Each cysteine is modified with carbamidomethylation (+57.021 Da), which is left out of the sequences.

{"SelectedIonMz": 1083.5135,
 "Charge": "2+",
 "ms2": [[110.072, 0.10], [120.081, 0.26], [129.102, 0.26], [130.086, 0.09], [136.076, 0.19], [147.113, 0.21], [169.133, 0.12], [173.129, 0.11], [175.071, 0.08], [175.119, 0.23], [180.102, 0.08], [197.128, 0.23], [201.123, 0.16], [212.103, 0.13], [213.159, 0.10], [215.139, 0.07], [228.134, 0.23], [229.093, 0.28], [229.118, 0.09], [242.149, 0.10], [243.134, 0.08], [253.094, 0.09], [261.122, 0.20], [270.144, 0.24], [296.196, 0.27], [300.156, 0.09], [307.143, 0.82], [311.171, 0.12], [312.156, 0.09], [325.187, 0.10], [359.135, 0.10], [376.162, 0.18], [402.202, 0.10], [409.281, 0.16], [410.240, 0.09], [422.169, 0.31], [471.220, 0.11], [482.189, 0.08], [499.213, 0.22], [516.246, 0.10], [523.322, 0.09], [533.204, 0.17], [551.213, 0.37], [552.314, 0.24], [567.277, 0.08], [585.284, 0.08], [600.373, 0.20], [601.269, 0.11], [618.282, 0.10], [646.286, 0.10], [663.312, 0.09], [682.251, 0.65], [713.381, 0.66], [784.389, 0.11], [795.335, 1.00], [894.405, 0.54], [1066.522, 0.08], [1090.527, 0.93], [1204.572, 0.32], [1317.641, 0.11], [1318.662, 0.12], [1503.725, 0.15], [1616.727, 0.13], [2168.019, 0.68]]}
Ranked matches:
1) SSINNFGELNPVVLMEDCK (very high, 99%)
PTMs: only the fixed ones
Molecular formula: C92H148N24O32S2
Precursor mass error: -0.4 ppm
Share of listed intensity explained: 70%
Bonds covered: 14 of 18
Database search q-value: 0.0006
Organism: Spodoptera frugiperda
Precursor neutral mass: 2165.012 Da
Order not fixed by the main ion series: I3-N4, G7-E8, P11-V12
Interpreted peaks: y1+ (147.113), y2+ (307.143), y3+ (422.169), y4+ (551.213), y5+ (682.251), y6+ (795.335), y7+ (894.405), y9+ (1090.527), y10+ (1204.572), y11+ (1317.641), y13+ (1503.725), b2+ (175.071), b4+ (402.202), b5+ (516.246), b6+ (663.312), y1-H2O+ (129.102), y1-NH3+ (130.086), y4-H2O+ (533.204), b3-H2O+ (270.144), b5-NH3+ (499.213), b6-NH3+ (646.286), PV-CO internal (169.133), SI-CO internal (173.129), PV internal (197.128), SI internal (201.123), NP internal (212.103), VL internal (213.159), EL-CO internal (215.139), IN internal (228.134), NN internal (229.093), EL internal (243.134), PVV internal (296.196), GEL internal (300.156), NPV internal (311.171), LNP internal (325.187), NNF internal (376.162), PVVL internal (409.281), NPVV internal (410.240), imm F (120.081)

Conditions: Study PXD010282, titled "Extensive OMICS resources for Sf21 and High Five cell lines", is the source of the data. The study covers Spodoptera frugiperda and Trichoplusia ni. Digestion was done with trypsin. Peaks come from MaxQuant's processed lists, in which most multiply charged fragments are given as 1+.